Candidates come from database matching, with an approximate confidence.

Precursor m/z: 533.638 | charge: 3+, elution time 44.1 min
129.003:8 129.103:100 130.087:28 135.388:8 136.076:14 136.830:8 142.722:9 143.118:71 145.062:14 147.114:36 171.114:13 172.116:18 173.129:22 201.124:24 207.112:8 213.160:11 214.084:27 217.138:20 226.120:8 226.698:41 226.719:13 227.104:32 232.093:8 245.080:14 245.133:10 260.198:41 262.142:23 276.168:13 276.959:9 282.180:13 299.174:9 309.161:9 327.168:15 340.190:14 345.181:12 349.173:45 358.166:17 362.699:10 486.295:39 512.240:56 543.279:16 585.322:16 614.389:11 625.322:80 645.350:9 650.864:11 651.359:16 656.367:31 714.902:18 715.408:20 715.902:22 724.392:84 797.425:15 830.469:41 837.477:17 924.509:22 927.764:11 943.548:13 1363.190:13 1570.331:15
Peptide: AVKDELLSEKPEIK
ID confidence: very strong
PTMs: none
Monoisotopic mass: 1597.8927 Da
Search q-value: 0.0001
Protein match: Nuclear factor 1 B-type (NFIB, O00712)
Residues: 56-69
Residues the ladder does not order: A1-V2, D4-E5, S8-E9, P11-E12
Ions assigned:
129.103	y1-H2O
130.087	y1-NH3
143.118	a2
147.114	y1
171.114	b2
260.198	y2
282.180	b3-NH3
327.168	internal SEK-H2O
340.190	internal PEI
345.181	internal SEK
358.166	internal DEL
486.295	y4
543.279	b5
614.389	y5
650.864	y11++
656.367	b6
714.902	y12++
715.408	y12++ iso1
830.469	y7
943.548	y8

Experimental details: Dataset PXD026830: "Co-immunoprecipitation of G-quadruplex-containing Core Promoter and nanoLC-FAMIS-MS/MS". The sample was taken from Homo sapiens. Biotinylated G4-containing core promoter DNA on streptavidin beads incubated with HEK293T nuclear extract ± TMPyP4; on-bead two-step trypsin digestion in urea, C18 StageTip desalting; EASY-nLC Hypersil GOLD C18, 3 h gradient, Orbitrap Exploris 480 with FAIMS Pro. The sample: strain: HEK293T; material: nuclear extract; extract: pull-down with biotinylated G4-containing core promoter DNA; treatment: vehicle (DMSO). Protease for the digest: trypsin. MS2 spectra: HCD, acquired on Orbitrap Exploris 480.